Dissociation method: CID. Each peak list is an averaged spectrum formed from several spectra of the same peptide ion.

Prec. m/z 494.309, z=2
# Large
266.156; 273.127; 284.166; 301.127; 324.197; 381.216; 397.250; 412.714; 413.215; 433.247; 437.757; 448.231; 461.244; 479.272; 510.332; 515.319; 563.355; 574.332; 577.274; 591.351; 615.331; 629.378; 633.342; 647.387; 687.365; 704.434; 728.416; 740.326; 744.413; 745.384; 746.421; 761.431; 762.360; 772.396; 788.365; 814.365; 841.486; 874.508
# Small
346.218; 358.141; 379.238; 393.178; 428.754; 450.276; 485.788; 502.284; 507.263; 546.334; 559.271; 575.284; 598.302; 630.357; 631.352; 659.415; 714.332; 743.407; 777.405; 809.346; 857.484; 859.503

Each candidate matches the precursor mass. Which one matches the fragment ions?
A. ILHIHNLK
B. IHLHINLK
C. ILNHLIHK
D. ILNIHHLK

Select C (ILNHLIHK). b and y ions matched in the spectrum: 6 for A, 4 for B, 12 for C and 10 for D.

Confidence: very strong, 99%
Ions assigned: y6 = 761.431 | b5 = 591.351 | b6 = 704.434 | y7 = 874.508 | y2 = 284.166 | y5 = 647.387 | y4 = 510.332 | y2-H2O = 266.156 | a5 = 563.355 | b7 = 841.486 | y7(2+) = 437.757 | b5-NH3 = 574.332 | y3 = 397.250 | y6(2+) = 381.216 | y5(2+) = 324.197 | b4-NH3 = 461.244 | y7-NH3 = 857.484 | y5-NH3 = 630.357 | prec-NH3(2+) = 485.788 | y3-H2O = 379.238